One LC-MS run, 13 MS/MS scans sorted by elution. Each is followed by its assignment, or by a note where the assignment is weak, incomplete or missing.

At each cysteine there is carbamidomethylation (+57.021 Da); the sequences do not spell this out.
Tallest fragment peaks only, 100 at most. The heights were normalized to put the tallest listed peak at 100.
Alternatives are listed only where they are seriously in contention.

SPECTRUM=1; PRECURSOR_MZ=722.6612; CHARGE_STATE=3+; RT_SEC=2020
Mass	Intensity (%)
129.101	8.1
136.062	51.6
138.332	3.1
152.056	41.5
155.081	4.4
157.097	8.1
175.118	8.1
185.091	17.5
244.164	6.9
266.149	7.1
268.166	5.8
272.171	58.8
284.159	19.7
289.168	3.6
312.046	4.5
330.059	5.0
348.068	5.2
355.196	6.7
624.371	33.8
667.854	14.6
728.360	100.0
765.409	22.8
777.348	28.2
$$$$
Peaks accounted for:
y(1) +R 175.118
y(2) +P 272.171
y(16) 2+ 777.348
b(2) +SP 185.091
b(3) +V 284.159
b(4) +A 355.196
y(16)-H3PO4 2+ 728.360
b(3)-H2O 266.149
a(2) 157.097
internal-PG 155.081
internal-PVA 268.166
Candidate sequences:
* SPVAEEPGGGGSSSSEAKLS[+79.9663]PR (0.70)
* SPVAEEPGGGGSSSS[+79.9663]EAKLSPR (0.05)
* SPVAEEPGGGGSS[+79.9663]SSEAKLSPR (0.05)
* SPVAEEPGGGGSSS[+79.9663]SEAKLSPR (0.05)

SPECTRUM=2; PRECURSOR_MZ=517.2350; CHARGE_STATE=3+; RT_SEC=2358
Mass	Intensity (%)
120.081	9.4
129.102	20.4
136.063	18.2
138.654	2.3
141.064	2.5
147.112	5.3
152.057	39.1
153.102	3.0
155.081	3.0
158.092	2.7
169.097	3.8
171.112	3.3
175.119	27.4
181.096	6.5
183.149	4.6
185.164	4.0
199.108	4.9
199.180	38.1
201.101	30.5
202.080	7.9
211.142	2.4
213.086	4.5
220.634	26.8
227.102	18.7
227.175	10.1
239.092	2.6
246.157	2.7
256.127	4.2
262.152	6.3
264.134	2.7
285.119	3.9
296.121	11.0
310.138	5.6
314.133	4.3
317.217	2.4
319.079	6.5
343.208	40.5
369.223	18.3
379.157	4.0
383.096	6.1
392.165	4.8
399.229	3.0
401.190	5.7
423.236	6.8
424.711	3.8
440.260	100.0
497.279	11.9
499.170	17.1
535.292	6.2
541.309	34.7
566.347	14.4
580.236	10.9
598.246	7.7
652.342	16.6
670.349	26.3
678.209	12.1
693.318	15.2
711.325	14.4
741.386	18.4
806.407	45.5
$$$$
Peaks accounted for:
y(1) +R 175.119
y(2) +A 246.157
y(3) +P 343.208
y(4) +P 440.260
y(4) 2+ 220.634
y(5) +T 541.309
y(6) +E 670.349
y(7) +A 741.386
b(2) +SN 202.080
b(3) +T[+79.9663] 383.096
y(1)-NH3 158.092
y(4)-NH3 423.236
y(5)-H2O 2+ 262.152
y(6)-H2O 652.342
b(3)-H3PO4 285.119
b(6)-H3PO4 598.246
b(6)-H2O 678.209
b(7)-H3PO4 711.325
internal-PA 169.097
internal-TP-CO 171.112
internal-TP-H2O 181.096
internal-TP 199.108
internal-PE 227.102
internal-PES-H2O 296.121
internal-PES 314.133
Candidate sequences:
* SNT[+79.9663]PESIAETPPAR (0.90)
* S[+79.9663]NTPESIAETPPAR (0.05)

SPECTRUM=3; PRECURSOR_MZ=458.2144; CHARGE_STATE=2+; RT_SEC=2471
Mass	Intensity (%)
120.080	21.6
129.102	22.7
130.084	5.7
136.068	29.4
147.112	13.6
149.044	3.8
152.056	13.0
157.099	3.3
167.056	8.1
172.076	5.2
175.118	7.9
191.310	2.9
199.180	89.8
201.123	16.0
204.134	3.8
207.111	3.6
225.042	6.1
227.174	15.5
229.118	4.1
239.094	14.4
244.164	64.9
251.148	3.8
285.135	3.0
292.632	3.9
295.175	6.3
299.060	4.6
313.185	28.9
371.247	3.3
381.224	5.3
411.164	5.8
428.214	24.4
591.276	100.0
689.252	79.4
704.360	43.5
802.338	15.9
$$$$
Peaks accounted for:
y(1) +K 147.112
y(2) +P 244.164
y(3) +S[+79.9663] 411.164
y(5) +YD 689.252
y(6) +L 802.338
b(2) +LL 227.174
y(1)-H2O 129.102
y(1)-NH3 130.084
y(3)-H3PO4 313.185
y(4)-H3PO4 428.214
y(5)-H3PO4 591.276
y(6)-H3PO4 704.360
a(2) 199.180
Candidate sequences:
* LLYDS[+79.9663]PK (0.99)

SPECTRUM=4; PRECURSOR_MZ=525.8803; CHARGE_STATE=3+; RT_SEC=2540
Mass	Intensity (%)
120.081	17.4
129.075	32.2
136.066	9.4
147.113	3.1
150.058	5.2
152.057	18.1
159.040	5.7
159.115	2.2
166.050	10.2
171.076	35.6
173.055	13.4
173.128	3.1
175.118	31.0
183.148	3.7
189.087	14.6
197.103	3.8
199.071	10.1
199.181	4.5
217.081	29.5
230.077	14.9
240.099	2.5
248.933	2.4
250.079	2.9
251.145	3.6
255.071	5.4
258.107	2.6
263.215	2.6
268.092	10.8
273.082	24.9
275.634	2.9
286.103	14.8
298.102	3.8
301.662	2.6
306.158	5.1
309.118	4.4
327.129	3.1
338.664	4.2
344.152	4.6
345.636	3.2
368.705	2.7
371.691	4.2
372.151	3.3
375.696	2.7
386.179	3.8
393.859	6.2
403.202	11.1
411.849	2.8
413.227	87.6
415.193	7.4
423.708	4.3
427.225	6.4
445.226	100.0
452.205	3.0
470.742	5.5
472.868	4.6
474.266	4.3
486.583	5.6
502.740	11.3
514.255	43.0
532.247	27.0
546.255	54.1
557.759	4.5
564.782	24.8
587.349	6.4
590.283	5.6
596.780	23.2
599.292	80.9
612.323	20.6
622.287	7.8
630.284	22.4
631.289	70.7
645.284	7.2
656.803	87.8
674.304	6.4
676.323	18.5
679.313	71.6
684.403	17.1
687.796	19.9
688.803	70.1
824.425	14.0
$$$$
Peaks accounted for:
y(1) +R 175.118
y(5) 676.323
y(5) 2+ 338.664
y(7) 2+ +GR 445.226
y(8) 2+ +D 502.740
y(9) 2+ +S 546.255
y(10) 2+ +T 596.780
b(2) +TD 217.081
y(5)-CH4SO 612.323
y(7)-CH4SO 2+ 413.227
y(8)-CH4SO 2+ 470.742
y(9)-CH4SO 2+ 514.255
y(10)-CH4SO 2+ 564.782
y(11)-H3PO4 2+ 631.289
y(12)-H3PO4 2+ 688.803
b(2)-H2O 199.071
b(3)-H3PO4 286.103
a(2) 189.087
Candidate sequences:
* TDS[+79.9663]TSDGRPAWM[+15.9949]R (0.95)

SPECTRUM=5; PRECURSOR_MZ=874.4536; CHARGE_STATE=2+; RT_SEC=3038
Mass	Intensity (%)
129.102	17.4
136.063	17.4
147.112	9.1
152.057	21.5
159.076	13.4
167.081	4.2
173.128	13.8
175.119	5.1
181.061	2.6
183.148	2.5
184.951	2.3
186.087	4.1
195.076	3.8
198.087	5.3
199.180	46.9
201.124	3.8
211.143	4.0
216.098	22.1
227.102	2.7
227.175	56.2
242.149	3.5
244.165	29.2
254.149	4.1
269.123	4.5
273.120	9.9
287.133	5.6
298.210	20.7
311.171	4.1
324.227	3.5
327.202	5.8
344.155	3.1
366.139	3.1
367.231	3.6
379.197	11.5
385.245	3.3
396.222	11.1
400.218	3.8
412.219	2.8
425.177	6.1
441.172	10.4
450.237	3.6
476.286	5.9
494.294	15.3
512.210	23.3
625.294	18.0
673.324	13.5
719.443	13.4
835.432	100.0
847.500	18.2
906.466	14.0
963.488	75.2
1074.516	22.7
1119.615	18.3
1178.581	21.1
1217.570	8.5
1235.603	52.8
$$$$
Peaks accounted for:
y(1) +K 147.112
y(2) +P 244.165
y(3) +T[+79.9663] 425.177
y(4) +S 512.210
y(5) +L 625.294
y(7) +PL 835.432
y(8) +A 906.466
y(9) +G 963.488
y(11) +SQ 1178.581
y(12) +G 1235.603
b(2) +LL 227.175
b(3) +A 298.210
b(4) +S 385.245
y(1)-H2O 129.102
y(3)-H3PO4 327.202
y(10)-NH3 1074.516
y(13)-H2O 2+ 673.324
b(4)-H2O 367.231
a(2) 199.180
internal-AS 159.076
internal-LS-CO 173.128
internal-PL-CO 183.148
internal-QG 186.087
internal-SQ-H2O 198.087
internal-LS 201.124
internal-PL 211.143
internal-SQ 216.098
internal-ASQ-H2O 269.123
internal-SQG 273.120
internal-ASQ 287.133
internal-PLL 324.227
internal-ASQG 344.155
internal-LASQ 400.218
Candidate sequences:
* LLASQGSQGAPLLST[+79.9663]PK (0.98)

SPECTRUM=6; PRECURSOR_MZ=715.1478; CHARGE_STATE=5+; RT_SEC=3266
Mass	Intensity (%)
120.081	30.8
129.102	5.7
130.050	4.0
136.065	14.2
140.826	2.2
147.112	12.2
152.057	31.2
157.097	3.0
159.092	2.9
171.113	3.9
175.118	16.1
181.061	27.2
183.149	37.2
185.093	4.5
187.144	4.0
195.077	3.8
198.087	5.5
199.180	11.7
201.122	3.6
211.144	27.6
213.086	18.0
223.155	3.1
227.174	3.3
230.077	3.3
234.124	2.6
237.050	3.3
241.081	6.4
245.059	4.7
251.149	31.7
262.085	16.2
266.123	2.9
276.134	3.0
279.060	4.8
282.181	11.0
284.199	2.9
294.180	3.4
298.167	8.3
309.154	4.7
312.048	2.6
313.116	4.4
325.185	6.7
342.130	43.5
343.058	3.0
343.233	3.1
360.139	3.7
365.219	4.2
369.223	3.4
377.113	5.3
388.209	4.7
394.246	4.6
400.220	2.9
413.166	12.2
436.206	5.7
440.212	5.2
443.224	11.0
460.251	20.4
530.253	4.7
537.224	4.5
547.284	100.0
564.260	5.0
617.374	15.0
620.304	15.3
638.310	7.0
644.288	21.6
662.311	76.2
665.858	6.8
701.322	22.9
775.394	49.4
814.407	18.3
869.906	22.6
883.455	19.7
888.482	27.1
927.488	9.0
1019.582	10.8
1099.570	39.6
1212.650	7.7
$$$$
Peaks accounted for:
y(1) +R 175.118
y(4) +PTS 460.251
y(5) +S 547.284
y(6) +D 662.311
y(7) +L 775.394
y(8) +L 888.482
b(2) +LH 251.149
b(3) +H 388.209
y(4)-NH3 443.224
y(5)-NH3 530.253
b(16)-H3PO4 2+ 869.906
a(2) 223.155
internal-PS-CO 157.097
internal-GL 171.113
internal-PL-CO 183.149
internal-PS 185.093
internal-LL-CO 199.180
internal-LS 201.122
internal-PL 211.144
internal-LL 227.174
internal-HQ 266.123
internal-PPGG 309.154
internal-PGGL 325.185
internal-PSGHHQ 644.288
imm(F) 120.081
Candidate sequences:
* LHHS[+79.9663]LSFSGFPSGHHQPPGGLESPLLLDSPTSR (0.25)
* LHHSLS[+79.9663]FSGFPSGHHQPPGGLESPLLLDSPTSR (0.20)
* LHHSLSFSGFPSGHHQPPGGLES[+79.9663]PLLLDSPTSR (0.15)
* LHHSLSFSGFPS[+79.9663]GHHQPPGGLESPLLLDSPTSR (0.15)

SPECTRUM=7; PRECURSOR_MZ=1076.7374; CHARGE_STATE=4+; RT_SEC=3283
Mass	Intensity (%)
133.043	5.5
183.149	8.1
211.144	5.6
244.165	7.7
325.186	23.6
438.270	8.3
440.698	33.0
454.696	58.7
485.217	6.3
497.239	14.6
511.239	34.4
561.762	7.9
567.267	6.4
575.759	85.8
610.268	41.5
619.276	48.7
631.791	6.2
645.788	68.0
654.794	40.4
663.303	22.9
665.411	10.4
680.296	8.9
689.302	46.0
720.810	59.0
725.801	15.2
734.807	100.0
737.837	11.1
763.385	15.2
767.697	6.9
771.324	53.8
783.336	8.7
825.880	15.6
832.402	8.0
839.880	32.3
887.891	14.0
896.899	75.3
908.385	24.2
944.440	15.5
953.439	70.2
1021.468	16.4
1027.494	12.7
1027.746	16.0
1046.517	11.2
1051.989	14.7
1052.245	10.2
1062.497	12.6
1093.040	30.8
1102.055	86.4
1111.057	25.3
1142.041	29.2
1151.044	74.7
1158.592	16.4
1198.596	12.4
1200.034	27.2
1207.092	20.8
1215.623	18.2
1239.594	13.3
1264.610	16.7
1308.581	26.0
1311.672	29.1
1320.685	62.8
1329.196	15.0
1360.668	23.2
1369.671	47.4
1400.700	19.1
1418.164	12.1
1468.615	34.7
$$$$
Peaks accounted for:
y(2) +PK 244.165
y(4) +RS[+79.9663] 567.267
y(6) +PV 763.385
y(20) 2+ 1200.034
b(7) 771.324
b(8) +H 908.385
b(8) 2+ 454.696
b(9) +L 1021.468
b(9) 2+ 511.239
b(10) 2+ +E 575.759
b(11) 2+ +S 619.276
b(12) +A 1308.581
b(12) 2+ 654.794
b(13) +C 1468.615
b(13) 2+ 734.807
b(14) 2+ +P 783.336
b(15) 2+ +L 839.880
b(16) 2+ +N 896.899
b(17) 2+ +L 953.439
y(6)-H3PO4 665.411
y(7)-H3PO4 832.402
y(10)-H3PO4 1239.594
y(20)-H3PO4 2+ 1151.044
y(22)-H3PO4 2+ 1264.610
y(24)-H3PO4 2+ 1369.671
b(11)-H2O 2+ 610.268
b(12)-H2O 2+ 645.788
b(13)-H2O 2+ 725.801
b(16)-H2O 2+ 887.891
b(17)-H2O 2+ 944.440
b(26)-NH3 2+ 1418.164
p-H3PO4 4+ 1052.245
internal-PL-CO 183.149
internal-PL 211.144
internal-PLN 325.186
internal-PLNL 438.270
internal-CPLN 485.217
imm(C(cam)) 133.043
Candidate sequences:
* DREGPTDHLESACPLNLPLQNNHTAADMYLS[+79.9663]PVRS[+79.9663]PK (0.80)
* DREGPTDHLESACPLNLPLQNNHTAADMY[+79.9663]LSPVRS[+79.9663]PK (0.10)

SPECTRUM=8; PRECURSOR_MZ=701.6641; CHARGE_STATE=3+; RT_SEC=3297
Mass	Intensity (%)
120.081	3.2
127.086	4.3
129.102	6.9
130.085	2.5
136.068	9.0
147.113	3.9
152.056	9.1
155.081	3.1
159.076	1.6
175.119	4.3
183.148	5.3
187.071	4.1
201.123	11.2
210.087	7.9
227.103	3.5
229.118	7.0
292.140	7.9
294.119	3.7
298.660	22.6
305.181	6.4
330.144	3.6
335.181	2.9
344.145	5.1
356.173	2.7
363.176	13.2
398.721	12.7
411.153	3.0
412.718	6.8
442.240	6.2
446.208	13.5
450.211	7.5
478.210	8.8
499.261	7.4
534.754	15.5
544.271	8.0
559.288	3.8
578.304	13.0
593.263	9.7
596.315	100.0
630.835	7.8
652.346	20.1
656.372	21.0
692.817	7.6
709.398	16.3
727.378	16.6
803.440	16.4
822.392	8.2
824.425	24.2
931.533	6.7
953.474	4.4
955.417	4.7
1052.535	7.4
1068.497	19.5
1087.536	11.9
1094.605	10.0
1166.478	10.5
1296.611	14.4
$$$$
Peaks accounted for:
y(1) +K 147.113
y(3) +AS 305.181
y(4) +H 442.240
y(5) +G 499.261
y(6) +P 596.315
y(6) 2+ 298.660
y(7) +I 709.398
y(8) +D 824.425
y(8) 2+ 412.718
y(10) +DL 1052.535
b(5) 559.288
b(10) 1166.478
y(1)-H2O 129.102
y(1)-NH3 130.085
y(6)-H2O 578.304
b(7)-H3PO4 727.378
b(9)-H3PO4 953.474
b(10)-H3PO4 1068.497
b(12)-H3PO4 1296.611
a(2) 183.148
internal-PG-CO 127.086
internal-PG 155.081
internal-AS 159.076
internal-DL-CO 201.123
internal-PE 227.103
internal-DL 229.118
internal-PGH 292.140
internal-DLD 344.145
internal-PGHA 363.176
internal-PGHAS 450.211
imm(F) 120.081
Candidate sequences:
* IPSNFVS[+79.9663]PEDLDIPGHASK (0.98)

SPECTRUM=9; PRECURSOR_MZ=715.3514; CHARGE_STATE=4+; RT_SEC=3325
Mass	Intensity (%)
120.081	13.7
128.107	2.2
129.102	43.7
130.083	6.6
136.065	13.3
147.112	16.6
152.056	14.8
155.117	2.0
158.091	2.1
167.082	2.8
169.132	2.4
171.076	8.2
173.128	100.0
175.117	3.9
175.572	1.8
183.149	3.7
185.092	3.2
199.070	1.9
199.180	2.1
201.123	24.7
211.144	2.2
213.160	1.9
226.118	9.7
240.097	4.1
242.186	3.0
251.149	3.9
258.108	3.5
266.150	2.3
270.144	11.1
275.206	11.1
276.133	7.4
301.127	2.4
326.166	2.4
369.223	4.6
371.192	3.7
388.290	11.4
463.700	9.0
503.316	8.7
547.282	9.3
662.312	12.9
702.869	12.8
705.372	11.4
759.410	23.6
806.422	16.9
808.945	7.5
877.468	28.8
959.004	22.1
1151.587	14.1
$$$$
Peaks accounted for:
y(1) +K 147.112
y(2) +K 275.206
y(3) +I 388.290
y(4) +D 503.316
y(6) +SD 705.372
y(7) +T 806.422
y(8) +A 877.468
y(13) 2+ 702.869
y(14) 2+ +L 759.410
y(15) 2+ +V 808.945
y(17) 2+ +YH 959.004
b(2) +SL 201.123
y(1)-H2O 129.102
b(3)-H3PO4 270.144
b(4)-H3PO4 371.192
a(2) 173.128
internal-VL 213.160
internal-IK 242.186
internal-YH 301.127
Candidate sequences:
* SLS[+79.9663]TSGESLYHVLGLDKNATSDDIKK (0.50)
* SLSTSGES[+79.9663]LYHVLGLDKNATSDDIKK (0.20)
* SLSTS[+79.9663]GESLYHVLGLDKNATSDDIKK (0.20)
* SLST[+79.9663]SGESLYHVLGLDKNATSDDIKK (0.10)

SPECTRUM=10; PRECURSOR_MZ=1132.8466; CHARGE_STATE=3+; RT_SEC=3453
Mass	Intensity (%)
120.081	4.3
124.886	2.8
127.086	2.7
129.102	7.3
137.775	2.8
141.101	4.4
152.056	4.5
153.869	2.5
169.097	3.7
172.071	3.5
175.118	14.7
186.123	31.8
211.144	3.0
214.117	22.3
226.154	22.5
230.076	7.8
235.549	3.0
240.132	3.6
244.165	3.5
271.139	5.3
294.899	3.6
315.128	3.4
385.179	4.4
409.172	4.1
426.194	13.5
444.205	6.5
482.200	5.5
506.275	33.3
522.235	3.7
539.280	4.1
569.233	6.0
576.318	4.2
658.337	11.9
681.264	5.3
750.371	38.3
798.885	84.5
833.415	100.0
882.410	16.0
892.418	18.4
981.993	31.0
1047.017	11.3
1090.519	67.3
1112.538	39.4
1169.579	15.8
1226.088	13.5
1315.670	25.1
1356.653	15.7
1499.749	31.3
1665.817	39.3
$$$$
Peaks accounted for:
y(1) +R 175.118
y(4) +MTV 506.275
y(8) 892.418
y(10) +PT 1090.519
y(12) +PK 1315.670
y(12) 2+ 658.337
y(14) +PS 1499.749
y(14) 2+ 750.371
y(16) 2+ +PS[+79.9663] 882.410
b(2) +NV 214.117
b(3) +G 271.139
b(4) +N 385.179
y(16)-H3PO4 1665.817
y(16)-H3PO4 2+ 833.415
y(20)-H3PO4 2+ 1047.017
y(21)-H3PO4 2+ 1112.538
b(5)-NH3 482.200
b(6)-NH3 569.233
a(2) 186.123
internal-GN 172.071
internal-LP 211.144
internal-PK 226.154
internal-ND 230.076
internal-EAN 315.128
imm(F) 120.081
Candidate sequences:
* NVGNNSFNDIMEANLPS[+79.9663]PSPKPTPSSDMTVR (0.90)

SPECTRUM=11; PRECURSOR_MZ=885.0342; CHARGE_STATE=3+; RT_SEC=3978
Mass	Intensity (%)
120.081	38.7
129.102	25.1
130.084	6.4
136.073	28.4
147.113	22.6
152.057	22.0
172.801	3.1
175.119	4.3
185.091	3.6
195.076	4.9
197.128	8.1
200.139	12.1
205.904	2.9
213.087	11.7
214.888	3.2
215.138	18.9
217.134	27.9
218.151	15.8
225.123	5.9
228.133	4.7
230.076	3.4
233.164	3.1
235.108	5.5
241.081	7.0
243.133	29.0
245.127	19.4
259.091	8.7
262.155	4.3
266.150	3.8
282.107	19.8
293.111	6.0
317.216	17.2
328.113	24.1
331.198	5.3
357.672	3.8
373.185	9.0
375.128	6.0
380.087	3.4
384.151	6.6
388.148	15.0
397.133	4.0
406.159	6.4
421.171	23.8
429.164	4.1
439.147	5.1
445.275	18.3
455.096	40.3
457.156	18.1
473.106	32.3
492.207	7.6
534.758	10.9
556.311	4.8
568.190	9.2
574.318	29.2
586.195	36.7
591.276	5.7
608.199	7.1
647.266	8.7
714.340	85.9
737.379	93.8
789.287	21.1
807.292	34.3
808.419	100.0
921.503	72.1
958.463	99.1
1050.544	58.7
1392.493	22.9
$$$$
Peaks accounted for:
y(1) +K 147.113
y(2) +A 218.151
y(3) +V 317.216
y(4) +Q 445.275
y(5) +E 574.318
y(6) +Y 737.379
y(7) +A 808.419
y(8) +L 921.503
y(9) +E 1050.544
b(2) +EE 259.091
b(3) +F 406.159
y(1)-H2O 129.102
y(1)-NH3 130.084
y(2)-H2O 200.139
y(5)-H2O 556.311
b(2)-H2O 241.081
b(3)-H2O 388.148
b(6)-H3PO4 647.266
b(7)-H3PO4 807.292
b(12)-H3PO4 1392.493
internal-PD-CO 185.091
internal-PD 213.087
internal-EI-CO 215.138
internal-EI-H2O 225.123
internal-QV 228.133
internal-AY 235.108
internal-EI 243.133
internal-YE 293.111
internal-PDD 328.113
internal-YEQ 421.171
internal-PDDE 457.156
internal-AYEQ 492.207
internal-PDDEE 586.195
imm(F) 120.081
imm(Y) 136.073
Candidate sequences:
* EEFAS[+79.9663]TCPDDEEIELAYEQVAK (0.60)
* EEFAST[+79.9663]CPDDEEIELAYEQVAK (0.40)

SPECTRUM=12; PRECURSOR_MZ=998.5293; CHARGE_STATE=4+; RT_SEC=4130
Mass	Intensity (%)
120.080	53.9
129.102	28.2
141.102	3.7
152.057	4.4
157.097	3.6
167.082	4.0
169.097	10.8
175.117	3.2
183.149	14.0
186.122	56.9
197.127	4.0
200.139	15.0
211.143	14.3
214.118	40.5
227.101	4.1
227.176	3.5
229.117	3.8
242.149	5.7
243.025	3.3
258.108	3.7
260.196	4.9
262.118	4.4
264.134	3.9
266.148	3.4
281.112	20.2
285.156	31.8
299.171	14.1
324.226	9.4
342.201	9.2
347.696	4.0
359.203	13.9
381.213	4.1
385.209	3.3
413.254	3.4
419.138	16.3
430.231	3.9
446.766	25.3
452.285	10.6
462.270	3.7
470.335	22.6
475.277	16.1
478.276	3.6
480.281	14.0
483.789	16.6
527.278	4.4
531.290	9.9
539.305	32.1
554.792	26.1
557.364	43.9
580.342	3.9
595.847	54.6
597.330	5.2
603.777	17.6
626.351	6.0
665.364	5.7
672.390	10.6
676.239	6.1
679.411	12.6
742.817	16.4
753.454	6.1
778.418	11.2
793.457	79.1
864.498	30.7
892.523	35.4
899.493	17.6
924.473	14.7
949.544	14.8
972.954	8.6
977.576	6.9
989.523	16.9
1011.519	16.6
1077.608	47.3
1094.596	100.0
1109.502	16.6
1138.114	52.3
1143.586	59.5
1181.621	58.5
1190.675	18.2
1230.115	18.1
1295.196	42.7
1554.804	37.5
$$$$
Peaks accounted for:
y(2) +LK 260.196
y(4) +PL 470.335
y(5) +S 557.364
y(6) +D 672.390
y(14) 1554.804
y(20) 2+ 1143.586
b(2) +NV 214.118
b(3) +A 285.156
b(4) +K 413.254
b(6) +PS 597.330
b(6) 2+ 299.171
b(7) 2+ +P 347.696
b(8) +V 793.457
b(9) +V 892.523
b(9) 2+ 446.766
b(10) +G 949.544
b(10) 2+ 475.277
b(11) +Q 1077.608
b(11) 2+ 539.305
b(12) +L 1190.675
b(12) 2+ 595.847
y(1)-H2O 129.102
y(7)-H2O 753.454
y(18)-H3PO4 2+ 989.523
y(20)-H3PO4 2+ 1094.596
y(21)-H3PO4 2+ 1138.114
y(22)-H3PO4 2+ 1181.621
a(2) 186.122
internal-VG 157.097
internal-PL-CO 183.149
internal-PV 197.127
internal-AK 200.139
internal-PL 211.143
internal-PE 227.101
internal-LI 227.176
internal-ID 229.117
internal-QL 242.149
internal-PLI 324.226
internal-LID 342.201
internal-PSPV 381.213
internal-LSSP 385.209
internal-PLIQ 452.285
internal-PSPVV 480.281
Candidate sequences:
* NVAKPSPVVGQLIDLSSPLIQLS[+79.9663]PEADKENVDSPLLK (0.99)

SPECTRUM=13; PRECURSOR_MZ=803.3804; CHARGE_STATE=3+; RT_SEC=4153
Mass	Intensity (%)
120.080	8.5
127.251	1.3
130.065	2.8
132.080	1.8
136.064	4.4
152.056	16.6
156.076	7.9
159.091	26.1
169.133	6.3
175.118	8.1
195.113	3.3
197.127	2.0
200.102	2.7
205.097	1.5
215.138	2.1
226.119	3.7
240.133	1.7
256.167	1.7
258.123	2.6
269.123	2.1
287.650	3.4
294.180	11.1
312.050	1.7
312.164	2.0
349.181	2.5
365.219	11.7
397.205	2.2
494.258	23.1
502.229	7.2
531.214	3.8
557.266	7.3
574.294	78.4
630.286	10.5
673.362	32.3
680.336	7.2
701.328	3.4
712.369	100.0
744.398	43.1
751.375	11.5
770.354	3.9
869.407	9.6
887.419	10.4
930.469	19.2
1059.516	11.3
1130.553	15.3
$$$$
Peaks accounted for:
y(1) +R 175.118
y(3) +SS 349.181
y(5) +PQ 574.294
y(5) 2+ 287.650
y(6) +V 673.362
y(7) +A 744.398
y(8) +W 930.469
y(9) +E 1059.516
y(10) +A 1130.553
y(13) 2+ +PPV 712.369
b(2) +AQ 200.102
y(5)-NH3 557.266
b(3)-H3PO4 269.123
b(5)-H3PO4 531.214
b(6)-H3PO4 630.286
b(7)-H3PO4 701.328
b(9)-H3PO4 887.419
internal-VP-CO 169.133
internal-PP 195.113
internal-VP 197.127
internal-PQ 226.119
internal-WA 258.123
internal-VPP 294.180
internal-PPVA 365.219
internal-PVAE 397.205
internal-PPVAE 494.258
internal-PPVAEW 680.336
imm(F) 120.080
imm(W) 159.091
Candidate sequences:
* AQS[+79.9663]FDVASVPPVAEWAVPQSSR (0.80)
* AQSFDVAS[+79.9663]VPPVAEWAVPQSSR (0.20)

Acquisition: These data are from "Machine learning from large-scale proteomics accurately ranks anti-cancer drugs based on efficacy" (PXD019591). Taxonomy: Homo sapiens. Experimental condition: material: cancer cell line. Proteins were cut into peptides with trypsin. These spectra were measured on Q Exactive Plus.